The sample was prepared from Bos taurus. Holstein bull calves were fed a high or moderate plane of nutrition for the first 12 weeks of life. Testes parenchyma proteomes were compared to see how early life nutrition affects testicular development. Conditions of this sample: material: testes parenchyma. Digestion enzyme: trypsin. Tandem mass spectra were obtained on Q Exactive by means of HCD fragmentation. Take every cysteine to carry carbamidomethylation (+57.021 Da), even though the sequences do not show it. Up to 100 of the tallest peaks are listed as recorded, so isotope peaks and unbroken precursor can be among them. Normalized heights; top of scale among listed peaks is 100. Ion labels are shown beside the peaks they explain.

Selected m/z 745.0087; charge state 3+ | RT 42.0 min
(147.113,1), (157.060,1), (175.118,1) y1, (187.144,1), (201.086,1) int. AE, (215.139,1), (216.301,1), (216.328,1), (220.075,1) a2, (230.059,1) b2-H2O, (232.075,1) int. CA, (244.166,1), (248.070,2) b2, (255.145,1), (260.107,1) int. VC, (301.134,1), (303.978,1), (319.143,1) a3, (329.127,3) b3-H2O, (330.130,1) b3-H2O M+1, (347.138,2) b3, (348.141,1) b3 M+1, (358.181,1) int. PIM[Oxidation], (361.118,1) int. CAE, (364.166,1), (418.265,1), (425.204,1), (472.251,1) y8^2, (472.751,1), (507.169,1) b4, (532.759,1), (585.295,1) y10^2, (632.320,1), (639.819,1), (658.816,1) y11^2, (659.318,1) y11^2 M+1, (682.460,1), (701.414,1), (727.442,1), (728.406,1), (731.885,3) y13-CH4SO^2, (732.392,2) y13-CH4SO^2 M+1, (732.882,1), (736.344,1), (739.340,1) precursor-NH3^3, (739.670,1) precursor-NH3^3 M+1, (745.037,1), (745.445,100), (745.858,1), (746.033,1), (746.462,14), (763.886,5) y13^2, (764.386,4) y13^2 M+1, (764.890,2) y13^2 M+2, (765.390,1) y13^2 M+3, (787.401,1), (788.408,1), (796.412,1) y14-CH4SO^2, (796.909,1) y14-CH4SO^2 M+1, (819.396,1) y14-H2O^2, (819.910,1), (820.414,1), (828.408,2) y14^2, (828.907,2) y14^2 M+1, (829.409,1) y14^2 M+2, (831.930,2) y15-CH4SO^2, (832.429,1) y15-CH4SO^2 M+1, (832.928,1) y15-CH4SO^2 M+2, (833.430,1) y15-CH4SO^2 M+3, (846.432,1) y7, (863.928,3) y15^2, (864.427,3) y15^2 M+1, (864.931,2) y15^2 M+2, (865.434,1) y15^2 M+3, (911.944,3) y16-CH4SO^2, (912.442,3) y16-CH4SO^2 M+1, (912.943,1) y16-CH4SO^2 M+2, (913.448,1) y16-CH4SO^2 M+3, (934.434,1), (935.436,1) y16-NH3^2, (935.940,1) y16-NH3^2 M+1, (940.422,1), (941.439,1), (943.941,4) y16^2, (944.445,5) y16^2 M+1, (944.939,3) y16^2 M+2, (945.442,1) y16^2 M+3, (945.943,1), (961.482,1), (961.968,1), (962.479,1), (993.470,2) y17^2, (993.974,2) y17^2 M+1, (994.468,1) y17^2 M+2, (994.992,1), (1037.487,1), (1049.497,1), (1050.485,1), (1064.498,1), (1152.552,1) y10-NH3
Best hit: CSVCAEPIM[Oxidation]PEPGREETVR
Confidence in the match: 99%
Mods: oxidation on M9
Formula: C90H149N27O33S3
Monoisotopic mass: 2231.9973 Da
Error: +3.1 ppm
Intensity explained: 36%
Backbone bonds with an ion: 10 of 18
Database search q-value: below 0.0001
From protein: Zyxin (ZYX, F6PUM3)
Measured neutral mass: 2232.004 Da
Order taken from the database: C1-S2, P7-I8, P10-E11, G13-V18